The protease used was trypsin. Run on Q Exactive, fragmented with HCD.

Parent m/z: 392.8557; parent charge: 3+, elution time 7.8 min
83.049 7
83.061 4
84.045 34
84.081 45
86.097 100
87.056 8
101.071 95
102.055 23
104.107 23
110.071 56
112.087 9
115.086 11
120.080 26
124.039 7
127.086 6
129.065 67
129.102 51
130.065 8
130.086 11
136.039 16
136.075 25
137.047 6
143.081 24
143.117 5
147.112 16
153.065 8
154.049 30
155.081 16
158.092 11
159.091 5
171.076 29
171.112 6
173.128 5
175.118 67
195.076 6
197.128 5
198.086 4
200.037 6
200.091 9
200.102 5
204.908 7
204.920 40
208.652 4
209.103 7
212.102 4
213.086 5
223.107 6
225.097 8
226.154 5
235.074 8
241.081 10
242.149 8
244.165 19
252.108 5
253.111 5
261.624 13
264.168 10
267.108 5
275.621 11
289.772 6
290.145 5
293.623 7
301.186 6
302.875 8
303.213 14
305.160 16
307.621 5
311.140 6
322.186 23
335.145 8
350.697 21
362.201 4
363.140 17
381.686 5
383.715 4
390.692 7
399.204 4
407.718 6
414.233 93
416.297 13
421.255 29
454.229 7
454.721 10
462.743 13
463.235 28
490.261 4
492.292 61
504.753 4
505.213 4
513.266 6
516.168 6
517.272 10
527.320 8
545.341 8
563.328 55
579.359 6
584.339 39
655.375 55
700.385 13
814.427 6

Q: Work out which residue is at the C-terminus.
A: R, that is, arginine.

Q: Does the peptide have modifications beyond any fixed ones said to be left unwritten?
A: Yes, it has oxidation on M2.

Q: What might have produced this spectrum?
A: SM(+15.99)QNHAAVFR (confident, 99%)

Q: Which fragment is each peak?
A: 175.118 (y_1) | 322.186 (y_2) | 421.255 (y_3) | 492.292 (y_4) | 563.328 (y_5) | 700.385 (y_6) | 350.697 (y_6^2) | 814.427 (y_7) | 407.718 (y_7^2) | 235.074 (b_2) | 307.621 (b_5^2) | 158.092 (y_1-NH3) | 305.160 (y_2-NH3) | 399.204 (y_7-NH3^2) | 463.235 (y_8-NH3^2) | 171.076 (b_2-CH4SO) | 242.149 (int(AAV)) | 84.045 (Imm-Q-NH3) | 87.056 (Imm-N) | 101.071 (Imm-Q) | 110.071 (Imm-H) | 112.087 (Imm-R-NH3) | 120.080 (Imm-F)

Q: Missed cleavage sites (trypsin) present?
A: No, none.

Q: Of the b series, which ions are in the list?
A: b2 and b5.